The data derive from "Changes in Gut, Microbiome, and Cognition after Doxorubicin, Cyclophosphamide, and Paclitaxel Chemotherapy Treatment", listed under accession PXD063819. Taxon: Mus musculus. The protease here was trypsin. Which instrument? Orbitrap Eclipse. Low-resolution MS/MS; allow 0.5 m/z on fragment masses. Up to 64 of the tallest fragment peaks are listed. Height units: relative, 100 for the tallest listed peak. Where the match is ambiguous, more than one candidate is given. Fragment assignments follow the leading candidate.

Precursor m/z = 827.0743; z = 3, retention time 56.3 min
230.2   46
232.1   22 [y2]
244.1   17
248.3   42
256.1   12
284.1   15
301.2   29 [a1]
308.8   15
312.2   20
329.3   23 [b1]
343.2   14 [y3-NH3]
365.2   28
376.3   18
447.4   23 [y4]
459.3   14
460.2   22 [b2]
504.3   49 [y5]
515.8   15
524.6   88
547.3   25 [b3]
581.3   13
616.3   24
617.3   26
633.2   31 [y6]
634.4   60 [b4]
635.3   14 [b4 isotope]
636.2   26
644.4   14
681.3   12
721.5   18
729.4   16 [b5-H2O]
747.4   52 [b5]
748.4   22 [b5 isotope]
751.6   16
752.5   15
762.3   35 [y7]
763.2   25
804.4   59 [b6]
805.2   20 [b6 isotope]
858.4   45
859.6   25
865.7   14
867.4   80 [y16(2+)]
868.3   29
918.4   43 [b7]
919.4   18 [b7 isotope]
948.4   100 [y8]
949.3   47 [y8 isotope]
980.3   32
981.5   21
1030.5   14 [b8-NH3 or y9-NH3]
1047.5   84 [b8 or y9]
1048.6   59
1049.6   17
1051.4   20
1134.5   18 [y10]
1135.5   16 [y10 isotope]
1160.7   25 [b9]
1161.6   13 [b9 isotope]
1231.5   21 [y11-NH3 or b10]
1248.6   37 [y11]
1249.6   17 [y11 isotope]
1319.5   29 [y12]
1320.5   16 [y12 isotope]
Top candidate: [TMT6plex]-VMSSIGNELANSVWEEGSQGR
Match confidence: confident, 99%
Not ruled out: n/a
Chemical formula: C101[13C]4H168N29[15N]O37S; Monoisotopic mass: 2478.2012 Da; Error: -0.0 ppm; Explained intensity: 58%; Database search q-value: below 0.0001; From protein: Arf-GAP with GTPase, ANK repeat and PH domain-containing protein 1 (Agap1, Q8BXK8); Protein's organism: Mus musculus